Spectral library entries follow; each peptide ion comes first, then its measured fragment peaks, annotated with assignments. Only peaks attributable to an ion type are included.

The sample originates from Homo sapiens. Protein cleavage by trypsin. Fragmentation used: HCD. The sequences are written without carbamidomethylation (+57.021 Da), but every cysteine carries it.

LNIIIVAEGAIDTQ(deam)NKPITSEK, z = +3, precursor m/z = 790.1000
1702.842  536 (y16); 1502.778  655 (y14); 1374.710  836 (y12);
1261.624  1598 (y11); 1146.593  886 (y10); 916.510  513 (y8);
901.460  483 (y17²⁺); 802.459  479 (y7); 674.371  2431 (y6);
464.235  989 (y4); 454.303  1211 (b4); 426.307  475 (a4);
363.186  793 (y3); 357.177  470 (int VAEG); 341.217  4563 (b3);
329.145  937 (int AEGA); 284.196  487 (int IVA); 258.108  1388 (int AEG);
242.149  993 (int GAI); 228.133  9999 (b2); 211.107  1252 (b2-NH3);
200.139  1642 (a2)
Reliability: very likely, 90%
Other contenders: LNIIIVAEGAIDTQN(deam)KPITSEK, long shot, 5%